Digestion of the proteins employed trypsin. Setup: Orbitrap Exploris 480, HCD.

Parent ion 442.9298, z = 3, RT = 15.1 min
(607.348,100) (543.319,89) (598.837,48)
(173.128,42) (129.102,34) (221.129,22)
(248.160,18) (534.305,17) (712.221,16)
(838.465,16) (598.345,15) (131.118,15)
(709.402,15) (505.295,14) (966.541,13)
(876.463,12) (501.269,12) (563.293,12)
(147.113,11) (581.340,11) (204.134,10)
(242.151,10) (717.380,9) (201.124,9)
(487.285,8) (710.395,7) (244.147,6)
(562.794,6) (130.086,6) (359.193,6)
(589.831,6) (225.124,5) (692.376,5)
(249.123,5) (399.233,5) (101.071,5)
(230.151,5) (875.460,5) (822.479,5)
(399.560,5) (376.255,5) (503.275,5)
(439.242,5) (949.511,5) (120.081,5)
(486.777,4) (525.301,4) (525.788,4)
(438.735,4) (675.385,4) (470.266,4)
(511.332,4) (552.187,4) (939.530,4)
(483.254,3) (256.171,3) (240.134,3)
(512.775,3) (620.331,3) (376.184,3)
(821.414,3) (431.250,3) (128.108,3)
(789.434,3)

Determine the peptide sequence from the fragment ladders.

With m/z 442.9298 and charge 3+, the precursor has a neutral mass of 1325.768 Da.

In the y series, reading runs from the C-terminus and begins at water plus a proton (19.018):
y1 147.113: +128.095 = K
y2 248.160: +101.047 = T
y3 376.255: +128.095 = K
y4 505.295: +129.040 = E
y5 620.331: +115.036 = D
y6 717.380: +97.049 = P
From the last y ion to the intact peptide (MH+): 609.39 = an unassigned stretch

b ladder, read from the N-terminal end, beginning with a proton (1.007):
b2 242.151: +241.144 = possibly L/I + Q
b4 511.332: +269.181 = possibly L/I + R
b(n) 822.479: +311.147 = an unassigned stretch

Between the cleavages of b 511.332 and y 717.380, by the precursor mass: 99.07 = V

What the steps support is [241.144 Da][269.181 Da]VPDEKTK; they leave the rest open.

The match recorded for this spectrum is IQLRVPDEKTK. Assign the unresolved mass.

241.144 = IQ (calculated 241.143)
269.181 = LR (calculated 269.185)
Calculated mass 1325.767 Da; observed 1325.768 Da.

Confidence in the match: confident
Explained peaks: imm(Q) at 101.071, y1-H2O at 129.102, y1-NH3 at 130.086, y1 at 147.113, b2-NH3 at 225.124, y2-H2O at 230.151, b2 at 242.151, y4-H2O++ at 244.147, y2 at 248.160, b4++ at 256.171, y6++ at 359.193, y3 at 376.255, y8++ at 486.777, y4-H2O at 487.285, y4 at 505.295, b4 at 511.332, y9++ at 543.319, y10-H2O++ at 598.345, y10-NH3++ at 598.837, y10++ at 607.348, y5 at 620.331, y6 at 717.380, b7 at 822.479